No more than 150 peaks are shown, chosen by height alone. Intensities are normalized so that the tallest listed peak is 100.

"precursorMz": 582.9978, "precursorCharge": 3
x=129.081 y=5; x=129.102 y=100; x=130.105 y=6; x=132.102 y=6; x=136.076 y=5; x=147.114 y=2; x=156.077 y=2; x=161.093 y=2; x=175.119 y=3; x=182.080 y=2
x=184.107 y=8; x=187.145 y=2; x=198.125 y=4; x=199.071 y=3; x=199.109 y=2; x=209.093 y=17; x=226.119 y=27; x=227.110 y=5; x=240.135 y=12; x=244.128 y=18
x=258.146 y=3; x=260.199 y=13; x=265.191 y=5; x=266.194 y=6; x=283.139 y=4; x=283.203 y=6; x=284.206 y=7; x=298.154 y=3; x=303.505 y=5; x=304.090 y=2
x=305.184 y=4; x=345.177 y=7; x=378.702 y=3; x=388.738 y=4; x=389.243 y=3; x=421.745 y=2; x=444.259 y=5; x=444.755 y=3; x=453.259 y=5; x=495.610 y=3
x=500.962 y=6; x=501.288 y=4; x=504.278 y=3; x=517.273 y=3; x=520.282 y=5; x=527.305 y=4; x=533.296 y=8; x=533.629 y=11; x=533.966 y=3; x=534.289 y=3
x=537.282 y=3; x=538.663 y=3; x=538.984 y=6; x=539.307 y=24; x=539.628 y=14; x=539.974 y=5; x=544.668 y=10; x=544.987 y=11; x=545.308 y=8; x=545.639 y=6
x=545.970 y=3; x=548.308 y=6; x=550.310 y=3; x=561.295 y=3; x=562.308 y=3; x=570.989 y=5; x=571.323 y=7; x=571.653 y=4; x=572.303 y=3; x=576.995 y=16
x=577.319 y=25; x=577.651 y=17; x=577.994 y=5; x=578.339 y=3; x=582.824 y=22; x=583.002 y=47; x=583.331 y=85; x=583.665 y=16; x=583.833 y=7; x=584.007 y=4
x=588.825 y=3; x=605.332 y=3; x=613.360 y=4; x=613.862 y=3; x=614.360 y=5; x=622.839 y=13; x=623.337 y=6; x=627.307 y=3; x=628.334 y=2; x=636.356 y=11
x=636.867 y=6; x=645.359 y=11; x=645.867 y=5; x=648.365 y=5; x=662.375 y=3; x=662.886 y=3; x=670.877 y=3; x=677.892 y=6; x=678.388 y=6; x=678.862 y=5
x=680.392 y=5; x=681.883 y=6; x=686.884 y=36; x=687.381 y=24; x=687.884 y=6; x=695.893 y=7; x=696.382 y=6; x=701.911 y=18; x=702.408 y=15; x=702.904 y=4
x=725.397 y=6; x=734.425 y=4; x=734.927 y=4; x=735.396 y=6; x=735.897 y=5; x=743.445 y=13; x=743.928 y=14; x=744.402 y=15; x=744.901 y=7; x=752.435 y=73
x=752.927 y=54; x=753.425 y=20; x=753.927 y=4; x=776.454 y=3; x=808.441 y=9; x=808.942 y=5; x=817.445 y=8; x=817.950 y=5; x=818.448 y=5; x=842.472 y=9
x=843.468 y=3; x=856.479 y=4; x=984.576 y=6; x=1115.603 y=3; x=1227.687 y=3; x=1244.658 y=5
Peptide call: DKTLLRDEKKMEKL (confident)
Modified residues: none
Formula: C75H135N21O24S
Monoisotopic mass: 1745.9710 Da
Precursor error: +0.4 ppm
Share of listed intensity explained: 51%
Bonds covered: 10 of 13
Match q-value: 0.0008
Organism: Homo sapiens
Residues the ladder does not order: D1-K2, R6-D7, M11-E12
Peak assignments:
132.102 → y1
226.119 → b2-H2O
227.110 → b2-NH3
244.128 → b2
260.199 → y2
345.177 → b3
388.738 → y6(2+)
389.243 → y6(2+) iso1
421.745 → b7(2+)
444.259 → y7-H2O(2+)
444.755 → y7-H2O(2+) iso1
453.259 → y7(2+)
517.273 → internal EKKM
520.282 → y4
550.310 → b9(2+)
576.995 → precursor-H2O(3+)
577.319 → precursor-NH3(3+)
577.651 → precursor-NH3(3+) iso1
577.994 → precursor-NH3(3+) iso2
583.002 → precursor(3+)
583.331 → precursor(3+) iso1
583.665 → precursor(3+) iso2
584.007 → precursor(3+) iso3
588.825 → y9(2+)
605.332 → b10-H2O(2+)
614.360 → b10(2+)
636.356 → y10-H2O(2+)
636.867 → y10-NH3(2+)
645.359 → y10(2+)
645.867 → y10(2+) iso1
648.365 → y5
670.877 → b11-H2O(2+)
701.911 → y11(2+)
702.408 → y11(2+) iso1
702.904 → y11(2+) iso2
735.396 → b12-H2O(2+)
735.897 → b12-H2O(2+) iso1
743.445 → y12-H2O(2+)
743.928 → y12-NH3(2+)
744.402 → b12(2+)
744.901 → b12(2+) iso1
752.435 → y12(2+)
752.927 → y12(2+) iso1
753.425 → y12(2+) iso2
753.927 → y12(2+) iso3
776.454 → y6
808.441 → b13(2+)
808.942 → b13(2+) iso1
842.472 → b7
843.468 → b7 iso1
1227.687 → b10

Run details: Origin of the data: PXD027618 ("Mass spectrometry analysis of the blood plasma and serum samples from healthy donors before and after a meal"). Sample organism: Homo sapiens. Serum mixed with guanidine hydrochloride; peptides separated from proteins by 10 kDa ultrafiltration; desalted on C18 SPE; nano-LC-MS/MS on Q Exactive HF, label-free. The experiment did not involve protease digestion of the sample. Mass spectrometer: Q Exactive HF.